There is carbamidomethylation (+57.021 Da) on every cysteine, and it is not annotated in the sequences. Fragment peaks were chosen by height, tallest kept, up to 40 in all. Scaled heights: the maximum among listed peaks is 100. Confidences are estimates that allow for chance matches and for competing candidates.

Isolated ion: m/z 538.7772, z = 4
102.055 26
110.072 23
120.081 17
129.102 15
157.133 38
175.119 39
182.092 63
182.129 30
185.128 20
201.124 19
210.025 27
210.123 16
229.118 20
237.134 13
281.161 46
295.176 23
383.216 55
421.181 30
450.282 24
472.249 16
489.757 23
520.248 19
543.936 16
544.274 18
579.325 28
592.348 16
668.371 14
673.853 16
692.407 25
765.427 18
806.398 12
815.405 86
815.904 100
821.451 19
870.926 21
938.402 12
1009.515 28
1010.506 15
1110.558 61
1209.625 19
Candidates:
1) LAQVE[-18.0106]PGEHVTGMELEFKR | 0.85
2) none of these | 0.15
Elemental formula: C95H150N26O29S; Calculated mass: 2151.0783 Da; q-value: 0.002; Precursor neutral mass: 2151.080 Da; Stretches of unproven order: L1-A2, Q3-V4, P6-E8, G12-M13, F17-K18
Identified fragments: 102.055 = imm E, 110.072 = imm H, 120.081 = imm F, 157.133 = a2, 175.119 = y1, 185.128 = b2, 201.124 = internal VT, 237.134 = internal HV, 281.161 = y4-H2O^2, 295.176 = b3-H2O, 421.181 = internal PGEH, 450.282 = y3, 520.248 = internal PGEHV, 543.936 = y14^3, 544.274 = y14^3 isotope, 579.325 = y4, 673.853 = y11^2, 692.407 = y5, 806.398 = b8, 815.405 = y14^2, 815.904 = y14^2 isotope, 821.451 = y6, 870.926 = y15^2, 1009.515 = y8, 1110.558 = y9, 1209.625 = y10

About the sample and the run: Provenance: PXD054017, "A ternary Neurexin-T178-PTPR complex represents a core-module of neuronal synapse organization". The study's record names Mus musculus and Rattus norvegicus. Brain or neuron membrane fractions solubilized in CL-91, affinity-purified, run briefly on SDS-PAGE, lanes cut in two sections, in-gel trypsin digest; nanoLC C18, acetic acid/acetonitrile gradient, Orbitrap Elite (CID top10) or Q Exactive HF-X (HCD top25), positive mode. enzyme=trypsin.